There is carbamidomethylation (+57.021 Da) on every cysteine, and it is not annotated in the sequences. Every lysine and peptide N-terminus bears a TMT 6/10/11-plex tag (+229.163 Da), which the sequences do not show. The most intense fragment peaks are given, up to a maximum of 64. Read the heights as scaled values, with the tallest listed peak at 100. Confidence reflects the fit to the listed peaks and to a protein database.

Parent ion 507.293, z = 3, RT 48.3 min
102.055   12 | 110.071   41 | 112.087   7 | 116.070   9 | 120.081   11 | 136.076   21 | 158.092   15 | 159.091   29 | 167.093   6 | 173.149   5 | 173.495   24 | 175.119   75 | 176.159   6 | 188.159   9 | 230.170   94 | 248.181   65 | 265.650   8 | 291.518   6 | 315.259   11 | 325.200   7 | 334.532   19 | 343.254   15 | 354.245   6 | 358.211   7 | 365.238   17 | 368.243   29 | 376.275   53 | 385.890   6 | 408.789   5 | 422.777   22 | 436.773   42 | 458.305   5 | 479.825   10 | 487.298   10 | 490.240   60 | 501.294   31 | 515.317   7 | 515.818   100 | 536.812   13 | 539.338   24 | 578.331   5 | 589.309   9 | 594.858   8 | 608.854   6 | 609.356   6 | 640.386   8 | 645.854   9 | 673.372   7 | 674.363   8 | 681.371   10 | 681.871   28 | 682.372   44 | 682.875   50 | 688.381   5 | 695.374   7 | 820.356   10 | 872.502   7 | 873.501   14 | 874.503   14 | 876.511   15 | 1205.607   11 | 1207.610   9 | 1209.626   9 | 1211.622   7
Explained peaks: y1 at 175.119, y3 at 490.240, y7 at 820.356, y8^2 at 589.309, b1 at 343.254, b5^2 at 458.305, b6^2 at 515.818, b7^2 at 608.854, b8^2 at 673.372, y1-NH3 at 158.092, a1 at 315.259, parent-H2O^3 at 501.294, imm E at 102.055, imm R-NH3 at 112.087, imm W at 159.091, intact tag at 230.170, b7^2 M+1 at 609.356
Possible identities:
1. LKGSADWER [0.99]
Molecular formula: C62[13C]8H112N16[15N]2O19
Theoretical neutral mass: 1518.8560 Da
Share of listed intensity explained: 39%
Cleavages seen: 6 of 8
Order not shown by the fragments: G3-A5

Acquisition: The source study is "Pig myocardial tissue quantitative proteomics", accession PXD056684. Source organism: Sus scrofa domesticus. Conditions of this sample: strain: Large White; material: myocardial tissue. Cleavage enzyme: trypsin. Peptides were fragmented with HCD and the spectra were recorded on Orbitrap Fusion.